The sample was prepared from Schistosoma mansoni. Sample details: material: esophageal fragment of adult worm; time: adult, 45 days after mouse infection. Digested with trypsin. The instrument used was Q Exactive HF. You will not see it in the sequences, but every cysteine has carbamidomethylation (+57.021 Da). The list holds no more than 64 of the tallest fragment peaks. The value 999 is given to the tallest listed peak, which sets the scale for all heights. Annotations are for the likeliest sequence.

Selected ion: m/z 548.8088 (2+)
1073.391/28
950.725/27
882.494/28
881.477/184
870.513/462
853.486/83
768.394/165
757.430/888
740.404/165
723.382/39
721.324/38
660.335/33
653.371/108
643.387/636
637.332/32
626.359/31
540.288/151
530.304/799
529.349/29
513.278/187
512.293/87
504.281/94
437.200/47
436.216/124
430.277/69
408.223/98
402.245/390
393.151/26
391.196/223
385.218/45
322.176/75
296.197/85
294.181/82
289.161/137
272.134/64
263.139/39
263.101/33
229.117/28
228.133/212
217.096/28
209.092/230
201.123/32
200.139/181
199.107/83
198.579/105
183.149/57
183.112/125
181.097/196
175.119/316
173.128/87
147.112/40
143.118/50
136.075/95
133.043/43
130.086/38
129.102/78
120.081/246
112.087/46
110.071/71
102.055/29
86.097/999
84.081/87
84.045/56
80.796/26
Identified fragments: y1+ +R (175.119), y2+ +N (289.161), y3+ +L (402.245), y4+ +Q (530.304), y5+ +I (643.387), y6+ +N (757.430), y7+ +L (870.513), y2-NH3+ (272.134), y3-NH3+ (385.218), y4-H2O+ (512.293), y4-NH3+ (513.278), y5-NH3+ (626.359), y6-NH3+ (740.404), y7-NH3+ (853.486), b2-H2O+ (209.092), b3-H2O+ (322.176), b4-H2O+ (436.216), b4-NH3+ (437.200), a1+ (102.055), a2+ (199.107), internal LN-CO (200.139), internal LN (228.133), Imm-E-H2O (84.045), Imm-L/I (86.097), Imm-R-NH3 (112.087)
Candidate: EPLNIQLNR
Certainty: almost certain, 99%
Alternative assignments: none
Elemental formula: C47H81N15O15 | Calculated mass: 1095.6037 Da | Matched intensity: 68% | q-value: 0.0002 | Source protein: phosphoglucomutase (alpha-D-glucose-1,6-bisphosphate-dependent) (A0A5K4FE41) | Residues: 362-370 | Neutral mass: 1095.603 Da